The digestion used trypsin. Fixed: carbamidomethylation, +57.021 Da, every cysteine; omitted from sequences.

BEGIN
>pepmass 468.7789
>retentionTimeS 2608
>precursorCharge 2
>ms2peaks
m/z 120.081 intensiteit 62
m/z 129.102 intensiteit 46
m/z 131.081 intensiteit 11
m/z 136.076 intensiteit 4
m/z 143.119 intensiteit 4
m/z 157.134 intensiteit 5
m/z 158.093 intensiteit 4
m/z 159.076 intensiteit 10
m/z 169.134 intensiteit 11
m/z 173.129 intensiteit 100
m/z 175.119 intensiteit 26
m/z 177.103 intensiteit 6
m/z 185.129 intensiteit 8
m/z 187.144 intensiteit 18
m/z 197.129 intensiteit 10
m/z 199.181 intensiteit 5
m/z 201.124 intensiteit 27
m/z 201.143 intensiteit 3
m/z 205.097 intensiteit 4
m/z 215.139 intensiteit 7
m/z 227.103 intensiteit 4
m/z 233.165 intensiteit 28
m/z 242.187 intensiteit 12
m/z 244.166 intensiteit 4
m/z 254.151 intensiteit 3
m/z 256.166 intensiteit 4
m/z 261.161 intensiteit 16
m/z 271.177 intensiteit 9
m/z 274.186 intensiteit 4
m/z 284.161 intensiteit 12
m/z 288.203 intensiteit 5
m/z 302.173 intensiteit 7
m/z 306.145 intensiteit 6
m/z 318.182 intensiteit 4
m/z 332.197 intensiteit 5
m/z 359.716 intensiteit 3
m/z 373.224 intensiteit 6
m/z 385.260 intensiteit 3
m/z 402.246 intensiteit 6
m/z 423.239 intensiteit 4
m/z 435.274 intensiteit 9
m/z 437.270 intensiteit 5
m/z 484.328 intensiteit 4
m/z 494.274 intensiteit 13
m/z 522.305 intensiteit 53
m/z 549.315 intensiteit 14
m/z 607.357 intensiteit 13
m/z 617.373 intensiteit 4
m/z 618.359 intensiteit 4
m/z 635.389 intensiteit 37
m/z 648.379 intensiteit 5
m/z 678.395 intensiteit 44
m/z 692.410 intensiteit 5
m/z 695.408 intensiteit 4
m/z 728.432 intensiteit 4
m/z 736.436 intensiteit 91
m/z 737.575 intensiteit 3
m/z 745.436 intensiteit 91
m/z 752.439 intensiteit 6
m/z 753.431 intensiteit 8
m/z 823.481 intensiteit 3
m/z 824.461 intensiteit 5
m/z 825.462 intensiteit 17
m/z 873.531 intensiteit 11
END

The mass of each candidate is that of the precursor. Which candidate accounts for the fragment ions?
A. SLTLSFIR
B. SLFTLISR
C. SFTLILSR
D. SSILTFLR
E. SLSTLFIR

Option A. Looking at matched b and y ions, we get 8 for A, 3 for B, 1 for C, 3 for D and 5 for E.

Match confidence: secure
Peak assignments: {"120.081": "F immonium", "158.093": "y1-NH3", "173.129": "a2", "175.119": "y1", "187.144": "LT-CO internal", "197.129": "LT-H2O internal", "201.124": "b2", "215.139": "LT internal", "233.165": "FI-CO internal", "261.161": "FI internal", "271.177": "y2-NH3", "284.161": "b3-H2O", "288.203": "y2", "302.173": "b3", "359.716": "y6-H2O++", "435.274": "y3", "522.305": "y4", "617.373": "y5-H2O", "618.359": "y5-NH3", "635.389": "y5", "736.436": "y6"}